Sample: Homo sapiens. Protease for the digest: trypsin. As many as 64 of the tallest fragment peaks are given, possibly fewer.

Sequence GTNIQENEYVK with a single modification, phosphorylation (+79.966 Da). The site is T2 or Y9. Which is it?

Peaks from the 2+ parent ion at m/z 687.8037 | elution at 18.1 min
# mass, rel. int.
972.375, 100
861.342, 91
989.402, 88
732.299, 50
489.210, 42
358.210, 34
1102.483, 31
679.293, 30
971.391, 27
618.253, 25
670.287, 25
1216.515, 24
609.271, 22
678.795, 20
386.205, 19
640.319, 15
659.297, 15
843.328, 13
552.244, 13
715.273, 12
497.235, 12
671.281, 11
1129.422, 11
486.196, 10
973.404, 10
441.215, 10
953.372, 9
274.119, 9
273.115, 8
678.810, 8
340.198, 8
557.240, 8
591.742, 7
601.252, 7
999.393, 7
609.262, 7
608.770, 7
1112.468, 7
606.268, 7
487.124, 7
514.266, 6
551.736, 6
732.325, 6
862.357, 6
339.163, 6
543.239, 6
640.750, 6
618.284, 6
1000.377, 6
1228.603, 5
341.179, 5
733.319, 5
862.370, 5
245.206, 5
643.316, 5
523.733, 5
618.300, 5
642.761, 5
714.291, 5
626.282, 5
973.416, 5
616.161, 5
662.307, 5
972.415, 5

It is Y9, and not T2, that fits y5 at 732.299, y6 at 861.342 and y7 at 989.402. Answer: Y9 (GTNIQENEY(ph)VK).

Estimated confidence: 99%
Fragment matches:
972.38,y7-17
861.34,y6
989.40,y7
732.30,y5
489.21,y3
358.21,a4
1102.48,y8
679.29,prec-17^2
971.39,y7-18
618.25,y4
1216.52,y9
678.80,prec-18^2
386.21,b4
659.30,y10^2
843.33,y6-18
715.27,y5-17
497.24,b5-17
1129.42,b9
486.20,y7-18^2
273.12,b3
608.77,y9^2
487.12,internal NEY(ph)
514.27,b5
551.74,y8^2
543.24,y8-17^2
643.32,b6
714.29,y5-18
626.28,b6-17